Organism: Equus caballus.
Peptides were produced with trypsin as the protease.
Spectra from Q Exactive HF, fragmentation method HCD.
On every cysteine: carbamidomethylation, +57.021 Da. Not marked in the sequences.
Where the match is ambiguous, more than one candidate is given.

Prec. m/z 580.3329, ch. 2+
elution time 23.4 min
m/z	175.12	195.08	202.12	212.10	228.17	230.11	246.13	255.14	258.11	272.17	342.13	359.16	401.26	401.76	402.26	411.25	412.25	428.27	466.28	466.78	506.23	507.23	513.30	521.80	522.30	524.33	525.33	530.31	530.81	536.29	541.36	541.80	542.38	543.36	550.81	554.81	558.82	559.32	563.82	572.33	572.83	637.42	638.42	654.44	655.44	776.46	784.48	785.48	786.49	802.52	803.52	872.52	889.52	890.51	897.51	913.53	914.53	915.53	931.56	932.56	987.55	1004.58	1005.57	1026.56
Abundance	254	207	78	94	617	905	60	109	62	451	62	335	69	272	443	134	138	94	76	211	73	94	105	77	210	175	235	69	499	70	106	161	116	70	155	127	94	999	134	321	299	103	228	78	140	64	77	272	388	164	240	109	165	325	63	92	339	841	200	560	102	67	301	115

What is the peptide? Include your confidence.
1) TQEFLLRPR | 0.99

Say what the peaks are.
- 175.12: y1
- 202.12: a2
- 212.10: b2-H2O
- 230.11: b2
- 255.14: y2-NH3
- 272.17: y2
- 342.13: b3-NH3
- 359.16: b3
- 401.26: y6++
- 411.25: y3-NH3
- 428.27: y3
- 506.23: b4
- 524.33: y4-NH3
- 541.36: y4
- 637.42: y5-NH3
- 654.44: y5
- 784.48: y6-NH3
- 913.53: y7-NH3

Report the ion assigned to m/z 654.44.
Peak m/z 654.44 -> y5: the last 5 residues (LLRPR), charge 1+.

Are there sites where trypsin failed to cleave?
No missed sites.

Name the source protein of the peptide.
Jacalin-type lectin domain-containing protein (A0A3Q2GVZ5), residues 73 to 81.

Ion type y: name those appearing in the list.
y1, y2, y3, y4, y5 and y6.